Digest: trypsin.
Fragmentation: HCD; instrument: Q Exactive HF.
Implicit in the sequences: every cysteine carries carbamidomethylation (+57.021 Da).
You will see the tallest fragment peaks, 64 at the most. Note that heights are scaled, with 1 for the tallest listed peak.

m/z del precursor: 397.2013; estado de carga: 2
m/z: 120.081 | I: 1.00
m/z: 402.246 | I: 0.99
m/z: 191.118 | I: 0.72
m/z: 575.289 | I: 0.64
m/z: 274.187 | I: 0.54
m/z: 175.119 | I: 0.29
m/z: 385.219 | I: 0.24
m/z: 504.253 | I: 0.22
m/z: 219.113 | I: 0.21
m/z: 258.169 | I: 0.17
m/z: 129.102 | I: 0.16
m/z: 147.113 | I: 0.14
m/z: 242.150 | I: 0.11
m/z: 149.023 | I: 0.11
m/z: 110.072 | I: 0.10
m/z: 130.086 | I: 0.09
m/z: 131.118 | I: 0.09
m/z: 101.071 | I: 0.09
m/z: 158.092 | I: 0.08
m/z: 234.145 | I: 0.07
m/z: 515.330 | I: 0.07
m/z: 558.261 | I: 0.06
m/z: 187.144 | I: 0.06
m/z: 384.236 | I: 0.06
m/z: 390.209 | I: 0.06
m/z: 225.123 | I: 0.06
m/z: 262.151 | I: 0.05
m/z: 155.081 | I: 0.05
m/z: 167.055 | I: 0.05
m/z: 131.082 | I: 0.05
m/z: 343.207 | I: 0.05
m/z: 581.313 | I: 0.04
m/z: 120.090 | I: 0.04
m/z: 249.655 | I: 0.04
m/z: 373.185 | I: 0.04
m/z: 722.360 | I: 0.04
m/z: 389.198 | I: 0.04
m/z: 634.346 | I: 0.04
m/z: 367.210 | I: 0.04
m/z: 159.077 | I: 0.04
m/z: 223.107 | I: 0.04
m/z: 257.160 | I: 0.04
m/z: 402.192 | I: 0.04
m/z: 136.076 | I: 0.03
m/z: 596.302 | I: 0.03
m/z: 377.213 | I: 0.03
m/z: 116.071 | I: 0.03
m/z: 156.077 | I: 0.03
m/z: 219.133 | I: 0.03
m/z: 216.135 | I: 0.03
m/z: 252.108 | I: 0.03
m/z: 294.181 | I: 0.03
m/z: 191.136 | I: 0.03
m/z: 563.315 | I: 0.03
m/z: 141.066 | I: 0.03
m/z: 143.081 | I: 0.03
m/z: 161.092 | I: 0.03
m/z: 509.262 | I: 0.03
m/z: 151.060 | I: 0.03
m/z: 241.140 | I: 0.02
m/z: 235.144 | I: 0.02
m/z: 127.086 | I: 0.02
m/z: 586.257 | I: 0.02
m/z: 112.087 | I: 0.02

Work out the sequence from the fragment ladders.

Neutral mass 792.388 Da (precursor m/z 397.2013, 2+).

y series, read from the C-terminus, beginning at water plus a proton (19.018):
y1 175.119: +156.101 = R
y2 262.151: +87.032 = S
y3 390.209: +128.058 = Q
y4 504.253: +114.044 = N
y5 575.289: +71.036 = A
y6 722.360: +147.071 = F
From the end of the y ladder to the whole peptide (MH+): 71.04 = A

It matches AFANQSR, which is 792.388 Da by calculation.

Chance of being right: 0.99
Peak labels:
y1	175.119
y2	262.151
y3	390.209
y4	504.253
y5	575.289
y6	722.360
b2	219.113
y1-NH3	158.092
y3-NH3	373.185
y5-NH3	558.261
a2	191.118
Imm-Q	101.071
Imm-R-NH3	112.087
Imm-F	120.081